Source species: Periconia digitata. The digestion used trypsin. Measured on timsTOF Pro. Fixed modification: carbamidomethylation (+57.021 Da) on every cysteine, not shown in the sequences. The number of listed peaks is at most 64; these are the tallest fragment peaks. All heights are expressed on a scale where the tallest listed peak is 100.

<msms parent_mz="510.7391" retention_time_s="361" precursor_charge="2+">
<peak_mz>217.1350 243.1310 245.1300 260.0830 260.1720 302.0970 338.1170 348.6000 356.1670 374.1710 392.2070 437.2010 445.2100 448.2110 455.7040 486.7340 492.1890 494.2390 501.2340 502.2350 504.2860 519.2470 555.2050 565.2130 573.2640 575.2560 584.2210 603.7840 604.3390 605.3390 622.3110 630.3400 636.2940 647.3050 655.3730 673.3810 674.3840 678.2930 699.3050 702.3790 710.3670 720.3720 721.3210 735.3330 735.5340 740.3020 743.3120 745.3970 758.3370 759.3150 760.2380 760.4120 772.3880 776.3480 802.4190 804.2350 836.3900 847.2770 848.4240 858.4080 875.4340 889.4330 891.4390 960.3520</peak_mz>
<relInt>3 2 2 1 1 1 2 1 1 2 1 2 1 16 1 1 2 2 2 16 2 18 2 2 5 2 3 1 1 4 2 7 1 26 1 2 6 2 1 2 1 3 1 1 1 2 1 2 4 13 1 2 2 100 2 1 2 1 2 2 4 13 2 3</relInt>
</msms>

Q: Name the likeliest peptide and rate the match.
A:
1. MIEQAGSER: 0.99

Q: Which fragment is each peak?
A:
m/z 217.1350: a2
m/z 243.1310: internal IE
m/z 245.1300: b2
m/z 374.1710: b3
m/z 448.2110: y4
m/z 501.2340: y5-H2O
m/z 519.2470: y5
m/z 573.2640: b5
m/z 647.3050: y6
m/z 699.3050: b7-H2O
m/z 758.3370: y7-H2O
m/z 759.3150: y7-NH3
m/z 776.3480: y7
m/z 889.4330: y8

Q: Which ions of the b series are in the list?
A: b2, b3 and b5.